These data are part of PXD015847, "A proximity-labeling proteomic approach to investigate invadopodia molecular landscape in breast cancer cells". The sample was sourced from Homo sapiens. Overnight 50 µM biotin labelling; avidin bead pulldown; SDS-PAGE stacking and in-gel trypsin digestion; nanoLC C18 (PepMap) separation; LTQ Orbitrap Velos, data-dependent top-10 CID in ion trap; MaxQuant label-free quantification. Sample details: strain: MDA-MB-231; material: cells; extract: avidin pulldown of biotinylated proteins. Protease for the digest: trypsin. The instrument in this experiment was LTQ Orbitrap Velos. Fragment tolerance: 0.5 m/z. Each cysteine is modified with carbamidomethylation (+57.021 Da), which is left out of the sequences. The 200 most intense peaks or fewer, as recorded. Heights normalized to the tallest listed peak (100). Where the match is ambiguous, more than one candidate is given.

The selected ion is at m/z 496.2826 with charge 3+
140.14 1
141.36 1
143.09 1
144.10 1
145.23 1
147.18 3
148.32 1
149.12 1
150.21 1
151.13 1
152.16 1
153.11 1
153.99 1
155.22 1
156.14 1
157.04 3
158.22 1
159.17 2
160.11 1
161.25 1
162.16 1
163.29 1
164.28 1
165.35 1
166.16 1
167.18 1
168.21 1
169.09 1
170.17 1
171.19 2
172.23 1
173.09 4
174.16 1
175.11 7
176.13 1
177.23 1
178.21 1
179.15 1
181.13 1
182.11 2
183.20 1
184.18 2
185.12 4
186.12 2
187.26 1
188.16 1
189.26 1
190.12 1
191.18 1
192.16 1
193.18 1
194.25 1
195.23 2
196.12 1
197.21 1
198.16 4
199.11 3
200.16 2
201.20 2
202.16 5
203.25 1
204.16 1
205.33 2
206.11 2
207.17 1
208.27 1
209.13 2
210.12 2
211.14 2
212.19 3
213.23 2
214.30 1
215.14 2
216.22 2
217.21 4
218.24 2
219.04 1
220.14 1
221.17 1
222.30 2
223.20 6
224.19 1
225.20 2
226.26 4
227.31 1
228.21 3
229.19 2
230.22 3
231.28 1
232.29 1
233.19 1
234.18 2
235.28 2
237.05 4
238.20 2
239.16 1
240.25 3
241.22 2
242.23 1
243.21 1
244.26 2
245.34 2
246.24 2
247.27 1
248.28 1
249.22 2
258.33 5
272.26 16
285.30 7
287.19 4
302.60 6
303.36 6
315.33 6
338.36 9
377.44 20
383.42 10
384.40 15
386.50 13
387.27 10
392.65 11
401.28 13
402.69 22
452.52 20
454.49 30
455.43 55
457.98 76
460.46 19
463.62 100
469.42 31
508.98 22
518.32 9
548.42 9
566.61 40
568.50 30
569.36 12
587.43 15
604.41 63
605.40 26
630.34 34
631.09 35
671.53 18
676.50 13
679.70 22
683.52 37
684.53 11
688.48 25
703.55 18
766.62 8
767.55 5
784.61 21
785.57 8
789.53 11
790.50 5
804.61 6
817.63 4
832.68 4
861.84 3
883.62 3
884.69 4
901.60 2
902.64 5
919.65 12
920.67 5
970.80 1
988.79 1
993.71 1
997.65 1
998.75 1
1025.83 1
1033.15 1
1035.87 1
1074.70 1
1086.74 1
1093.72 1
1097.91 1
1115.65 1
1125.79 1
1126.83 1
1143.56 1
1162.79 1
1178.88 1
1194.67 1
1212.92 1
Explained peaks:
mz,ion
604.41,y5
455.43,b4
683.52,b6
568.50,b5
605.40,y5 isotope
402.69,y7++
784.61,b7
460.46,y8++
703.55,y6
384.40,b3
587.43,y5-NH3
569.36,b5 isotope
919.65,y8
684.53,b6 isotope
392.65,b7++
785.57,b7 isotope
766.62,b7-H2O
804.61,y7
258.33,y2-NH3
920.67,y8 isotope
883.62,b8
147.18,y1
901.60,y8-H2O
Candidate: RVQALN(+0.98)TVNQSKK
Confidence: 99%
Modified residues: deamidation on N6
Chemical formula: C62H111N21O21
Calculated mass: 1485.8263 Da
Precursor mass error: -0.2 ppm
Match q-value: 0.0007
Protein match: SH3 and PX domain-containing protein 2A (SH3PXD2A, Q5TCZ1)
Residues: 932-944
Precursor neutral mass: 1485.826 Da
Order not shown by the fragments: R1-Q3, N9-K12